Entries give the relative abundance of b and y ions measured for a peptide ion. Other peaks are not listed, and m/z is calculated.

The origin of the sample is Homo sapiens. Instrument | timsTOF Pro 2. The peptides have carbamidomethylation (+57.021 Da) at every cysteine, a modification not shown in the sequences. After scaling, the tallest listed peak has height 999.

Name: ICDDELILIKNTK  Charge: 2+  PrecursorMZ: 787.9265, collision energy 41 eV
[
1461.7617 = 521 [y12]
1327.6926 = 310 [b11]
1301.7311 = 304 [y11]
1186.7042 = 244 [y10]
1071.6772 = 147 [y9]
972.4706 = 375 [b8]
942.6346 = 288 [y8]
859.3866 = 326 [b7]
829.5505 = 293 [y7]
746.3026 = 532 [b6]
716.4665 = 597 [y6]
633.2184 = 565 [b5]
603.3824 = 320 [y5]
504.1759 = 348 [b4]
490.2984 = 999 [y4]
389.1489 = 277 [b3]
362.2034 = 429 [y3]
274.1220 = 456 [b2]
]

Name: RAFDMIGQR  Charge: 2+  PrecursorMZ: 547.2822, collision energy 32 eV
[
937.4560 = 999 [y8]
919.4454 = 662 [b8]
866.4189 = 771 [y7]
719.3505 = 608 [y6]
604.3235 = 695 [y5]
]

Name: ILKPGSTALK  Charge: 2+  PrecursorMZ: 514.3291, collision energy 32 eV
[
914.5670 = 191 [y9]
881.5455 = 154 [b9]
801.4829 = 235 [y8]
768.4614 = 342 [b8]
673.3879 = 999 [y7]
576.3351 = 184 [y6]
519.3137 = 365 [y5]
432.2816 = 148 [y4]
331.2340 = 228 [y3]
]

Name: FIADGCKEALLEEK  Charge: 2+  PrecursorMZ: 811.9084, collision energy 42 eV
[
1362.6570 = 89 [y12]
1347.6613 = 401 [b12]
1291.6199 = 89 [y11]
1218.6188 = 419 [b11]
1176.5929 = 401 [y10]
1105.5347 = 553 [b10]
992.4506 = 419 [b9]
959.5408 = 384 [y8]
921.4135 = 107 [b8]
831.4458 = 606 [y7]
792.3709 = 624 [b7]
702.4033 = 812 [y6]
664.2759 = 999 [b6]
631.3661 = 464 [y5]
518.2820 = 633 [y4]
504.2453 = 865 [b5]
447.2238 = 419 [b4]
405.1980 = 241 [y3]
332.1969 = 616 [b3]
276.1554 = 955 [y2]
261.1598 = 972 [b2]
]

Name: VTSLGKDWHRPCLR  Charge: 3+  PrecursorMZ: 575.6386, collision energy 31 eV
[
1180.6222 = 106 [b10]
1139.5527 = 138 [y8]
838.4465 = 134 [y6]
813.4201 = 188 [y13^2]
762.8962 = 568 [y12^2]
719.3802 = 298 [y11^2]
719.3564 = 252 [b12^2]
701.3875 = 203 [y5]
701.3828 = 173 [b7]
662.8382 = 999 [y10^2]
634.3275 = 270 [y9^2]
570.2800 = 95 [y8^2]
545.2864 = 138 [y4]
512.7665 = 466 [y7^2]
512.7642 = 216 [b9^2]
288.1554 = 136 [b3]
]

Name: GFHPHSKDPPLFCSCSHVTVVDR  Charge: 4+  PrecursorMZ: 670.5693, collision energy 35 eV
[
1319.5831 = 65 [y11]
1159.5525 = 188 [y10]
1072.5204 = 239 [y9]
1003.4744 = 232 [b9]
927.9061 = 492 [b16^2]
906.4217 = 463 [b8]
887.4242 = 999 [y15^2]
838.8978 = 666 [y14^2]
825.4577 = 290 [y7]
791.3947 = 528 [b7]
790.3714 = 579 [y13^2]
733.8294 = 485 [y12^2]
688.3988 = 145 [y6]
660.2952 = 622 [y11^2]
589.3304 = 594 [y5]
580.2798 = 753 [y10^2]
576.2678 = 333 [b5]
550.7672 = 702 [b10^2]
502.2408 = 558 [b9^2]
488.2827 = 485 [y4]
342.1561 = 543 [b3]
]